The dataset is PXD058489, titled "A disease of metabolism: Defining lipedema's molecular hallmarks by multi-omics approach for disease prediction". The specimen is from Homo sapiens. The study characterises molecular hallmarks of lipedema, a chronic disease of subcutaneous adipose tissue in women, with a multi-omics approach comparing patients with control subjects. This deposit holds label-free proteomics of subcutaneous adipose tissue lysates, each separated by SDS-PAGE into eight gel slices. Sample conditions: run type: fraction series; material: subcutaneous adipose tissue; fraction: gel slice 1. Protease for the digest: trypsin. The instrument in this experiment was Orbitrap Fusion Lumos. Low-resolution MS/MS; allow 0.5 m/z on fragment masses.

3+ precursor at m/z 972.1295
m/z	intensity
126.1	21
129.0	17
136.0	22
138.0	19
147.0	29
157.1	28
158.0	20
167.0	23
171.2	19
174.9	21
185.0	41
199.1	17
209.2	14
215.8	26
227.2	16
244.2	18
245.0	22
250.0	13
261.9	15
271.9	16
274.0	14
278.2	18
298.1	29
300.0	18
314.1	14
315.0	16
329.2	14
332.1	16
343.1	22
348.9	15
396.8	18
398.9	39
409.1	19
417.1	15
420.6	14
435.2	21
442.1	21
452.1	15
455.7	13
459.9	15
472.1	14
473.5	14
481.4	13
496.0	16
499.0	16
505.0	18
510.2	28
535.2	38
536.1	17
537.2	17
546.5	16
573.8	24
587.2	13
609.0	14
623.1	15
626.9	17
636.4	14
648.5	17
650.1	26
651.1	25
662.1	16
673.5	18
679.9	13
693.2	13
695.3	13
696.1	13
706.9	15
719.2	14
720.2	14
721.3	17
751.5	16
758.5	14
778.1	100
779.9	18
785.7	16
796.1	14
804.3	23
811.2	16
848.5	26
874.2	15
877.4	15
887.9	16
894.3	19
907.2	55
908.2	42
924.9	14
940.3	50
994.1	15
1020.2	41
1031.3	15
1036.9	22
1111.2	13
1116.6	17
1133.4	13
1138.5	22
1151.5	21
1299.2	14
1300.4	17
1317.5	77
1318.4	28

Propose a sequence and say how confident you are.
ALEM(ox)TGIHAPESSQEPSLLEGADSVSSR
Certainty: 99%
Lower-ranked matches: none found

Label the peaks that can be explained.
778.1 y8; 1317.5 y13; 907.2 y9; 940.3 b9; 1020.2 y10; 185.0 b2; 535.2 y5; 1318.4 y13 iso1; 650.1 y6; 245.0 y2-NH3; 435.2 b8 2+; 174.9 y1; 536.1 y5 iso1; 721.3 y7; 348.9 y3; 261.9 y2; 314.1 b3; 1133.4 y11

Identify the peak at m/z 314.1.
Ion b3 is the peak at m/z 314.1: the first 3 residues (ALE), charge 1+.